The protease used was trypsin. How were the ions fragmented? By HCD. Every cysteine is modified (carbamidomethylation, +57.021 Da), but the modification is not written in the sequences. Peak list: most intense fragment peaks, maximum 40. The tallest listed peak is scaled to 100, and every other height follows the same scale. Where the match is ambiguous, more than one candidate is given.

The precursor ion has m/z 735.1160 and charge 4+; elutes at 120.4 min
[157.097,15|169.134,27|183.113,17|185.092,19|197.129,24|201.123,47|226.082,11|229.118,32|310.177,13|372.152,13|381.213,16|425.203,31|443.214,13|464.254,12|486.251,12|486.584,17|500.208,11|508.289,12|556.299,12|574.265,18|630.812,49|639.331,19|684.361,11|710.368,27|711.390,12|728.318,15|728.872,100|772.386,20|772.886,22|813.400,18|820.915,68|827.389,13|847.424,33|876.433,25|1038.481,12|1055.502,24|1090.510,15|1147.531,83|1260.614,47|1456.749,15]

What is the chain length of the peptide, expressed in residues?
Peptide length = 26 residues.

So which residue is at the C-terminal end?
R (arginine).

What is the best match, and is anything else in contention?
EVVDLQENQIEPSPVLGNEHAMSFVR (99%)

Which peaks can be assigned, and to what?
157.097 -> int(PS-28), 169.134 -> int(PV-28), 185.092 -> int(PS), 197.129 -> int(PV), 201.123 -> a2, 229.118 -> b2, 310.177 -> b3-18, 372.152 -> int(QEN), 381.213 -> int(PSPV), 425.203 -> b4-18, 443.214 -> b4, 486.251 -> y13^3, 486.584 -> y13^3 M+1, 500.208 -> int(QENQ), 508.289 -> y4, 556.299 -> b5, 574.265 -> y10^2, 630.812 -> y11^2, 639.331 -> y5, 684.361 -> b6, 710.368 -> y6, 728.872 -> y13^2, 772.386 -> y14^2, 772.886 -> y14^2 M+1, 813.400 -> b7, 820.915 -> y15^2, 847.424 -> y7, 876.433 -> y16-18^2, 1038.481 -> b9-17, 1055.502 -> b9, 1090.510 -> y9, 1147.531 -> y10, 1260.614 -> y11, 1456.749 -> y13

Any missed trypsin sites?
None.

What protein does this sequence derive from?
Response regulator (B9G79_02140, A0A1Z3N4Y8, Bdellovibrio bacteriovorus), residues 101 to 126.